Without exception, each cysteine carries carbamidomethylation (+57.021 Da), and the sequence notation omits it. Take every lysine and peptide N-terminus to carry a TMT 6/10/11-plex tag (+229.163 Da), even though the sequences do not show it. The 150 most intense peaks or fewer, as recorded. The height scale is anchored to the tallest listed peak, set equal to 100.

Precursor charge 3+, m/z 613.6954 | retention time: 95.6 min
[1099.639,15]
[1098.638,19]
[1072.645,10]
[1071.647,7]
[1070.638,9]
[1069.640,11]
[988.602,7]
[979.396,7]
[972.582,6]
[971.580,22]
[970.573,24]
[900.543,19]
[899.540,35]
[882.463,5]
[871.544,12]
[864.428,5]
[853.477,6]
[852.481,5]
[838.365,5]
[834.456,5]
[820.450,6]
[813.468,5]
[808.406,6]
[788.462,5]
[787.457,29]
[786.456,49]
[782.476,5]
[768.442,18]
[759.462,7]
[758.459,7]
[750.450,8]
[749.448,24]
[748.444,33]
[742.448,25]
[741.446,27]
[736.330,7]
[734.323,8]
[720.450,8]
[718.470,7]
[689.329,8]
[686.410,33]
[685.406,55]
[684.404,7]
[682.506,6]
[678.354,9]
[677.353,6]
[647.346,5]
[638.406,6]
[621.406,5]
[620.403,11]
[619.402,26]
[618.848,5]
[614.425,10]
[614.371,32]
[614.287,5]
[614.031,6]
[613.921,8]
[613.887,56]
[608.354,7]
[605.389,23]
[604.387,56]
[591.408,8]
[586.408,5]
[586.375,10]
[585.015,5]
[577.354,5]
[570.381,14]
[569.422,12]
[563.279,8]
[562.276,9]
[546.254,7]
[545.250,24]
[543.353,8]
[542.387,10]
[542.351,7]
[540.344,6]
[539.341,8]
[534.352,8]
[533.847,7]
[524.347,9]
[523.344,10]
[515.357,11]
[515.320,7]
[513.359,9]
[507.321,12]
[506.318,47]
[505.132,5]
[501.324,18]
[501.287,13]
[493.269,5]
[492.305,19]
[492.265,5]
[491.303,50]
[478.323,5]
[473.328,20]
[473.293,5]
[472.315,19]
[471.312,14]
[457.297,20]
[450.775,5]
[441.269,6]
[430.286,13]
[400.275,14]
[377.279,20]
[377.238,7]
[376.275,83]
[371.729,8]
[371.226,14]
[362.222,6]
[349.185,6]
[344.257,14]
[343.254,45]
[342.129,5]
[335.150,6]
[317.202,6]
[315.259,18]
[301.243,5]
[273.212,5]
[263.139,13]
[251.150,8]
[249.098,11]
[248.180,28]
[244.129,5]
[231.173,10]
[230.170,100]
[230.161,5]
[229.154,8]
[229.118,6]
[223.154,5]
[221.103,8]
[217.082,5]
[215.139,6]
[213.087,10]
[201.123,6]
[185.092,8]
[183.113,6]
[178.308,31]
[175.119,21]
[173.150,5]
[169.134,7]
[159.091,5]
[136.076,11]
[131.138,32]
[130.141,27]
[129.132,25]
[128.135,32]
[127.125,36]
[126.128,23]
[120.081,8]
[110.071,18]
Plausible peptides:
* LNLDTLAQHLDK	99%
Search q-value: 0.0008
Species: Mus musculus
Peak assignments:
110.07 H immonium
126.13 tag reporter
127.13 tag reporter
128.14 tag reporter
129.13 tag reporter
130.14 tag reporter
131.14 tag reporter
230.17 intact tag
231.17 intact tag M+1
315.26 a1
343.25 b1
344.26 b1 M+1
362.22 y4-H2O 2+
371.23 y4 2+
371.73 y4 2+ M+1
376.28 y1
377.28 y1 M+1
457.30 b2
473.29 y2-H2O
491.30 y2
492.31 y2 M+1
542.39 a3
570.38 b3
586.38 y3-H2O
604.39 y3
605.39 y3 M+1
685.41 b4
686.41 b4 M+1
741.45 y4
742.45 y4 M+1
758.46 a5
768.44 b5-H2O
786.46 b5
787.46 b5 M+1
788.46 b5 M+2
852.48 y5-NH3
853.48 y5-NH3 M+1
871.54 a6
899.54 b6
900.54 b6 M+1
970.57 b7
971.58 b7 M+1
972.58 b7 M+2
1070.64 a8
1071.65 a8 M+1
1098.64 b8
1099.64 b8 M+1

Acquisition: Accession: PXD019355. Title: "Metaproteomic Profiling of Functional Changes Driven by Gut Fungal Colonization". Sample source (organism): Mus musculus. Conditions of this sample: material: jejunal tissue. Protein cleavage by trypsin. The measurements used Orbitrap Fusion Lumos as the mass spectrometer and HCD for fragmentation.